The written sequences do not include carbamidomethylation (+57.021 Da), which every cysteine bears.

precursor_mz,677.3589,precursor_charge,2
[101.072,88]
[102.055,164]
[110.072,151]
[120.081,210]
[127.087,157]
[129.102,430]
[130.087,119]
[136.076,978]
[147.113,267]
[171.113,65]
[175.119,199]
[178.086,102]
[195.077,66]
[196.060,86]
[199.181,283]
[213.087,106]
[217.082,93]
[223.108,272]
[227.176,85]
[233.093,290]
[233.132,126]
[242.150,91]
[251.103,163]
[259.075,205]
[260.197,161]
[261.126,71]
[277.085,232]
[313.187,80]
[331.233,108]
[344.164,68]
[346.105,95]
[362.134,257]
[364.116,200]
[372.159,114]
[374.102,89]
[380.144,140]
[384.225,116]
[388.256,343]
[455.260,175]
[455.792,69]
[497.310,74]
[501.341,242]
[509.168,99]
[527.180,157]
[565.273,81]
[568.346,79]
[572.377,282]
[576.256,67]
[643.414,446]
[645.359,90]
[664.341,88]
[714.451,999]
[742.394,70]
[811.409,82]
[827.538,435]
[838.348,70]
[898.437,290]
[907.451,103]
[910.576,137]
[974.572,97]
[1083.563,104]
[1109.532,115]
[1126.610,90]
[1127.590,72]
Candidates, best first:
  YSEM(ox)IAAALGALK: 0.99
Calculated monoisotopic mass: 1352.7010 Da
Explained intensity: 69%
Bonds covered: 11 of 12
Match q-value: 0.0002
Measured neutral mass: 1352.703 Da
Order not fixed by the main ion series: Y1-S2
Labelled peaks: y1 = 147.113; y2 = 260.197; y3 = 331.233; y4 = 388.256; y5 = 501.341; y6 = 572.377; y7 = 643.414; y8 = 714.451; y9 = 827.538; y10 = 974.572; b2 = 251.103; b3 = 380.144; b4 = 527.180; y1-H2O = 129.102; y1-NH3 = 130.087; y10-CH4SO = 910.576; b2-H2O = 233.093; b3-H2O = 362.134; b4-H2O = 509.168; a2 = 223.108; prec-CH4SO^2 = 645.359; internal LG = 171.113; internal SE = 217.082; internal M(ox)I-CO = 233.132; internal ALG = 242.150; internal EM(ox)-H2O = 259.075; internal M(ox)I = 261.126; internal EM(ox) = 277.085; internal AALG = 313.187; internal SEM(ox)-H2O = 346.105; internal SEM(ox) = 364.116; E immonium = 102.055; Y immonium = 136.076

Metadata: Species: Dreissena polymorpha. Cleavage enzyme: trypsin. Instrument | Q Exactive HF.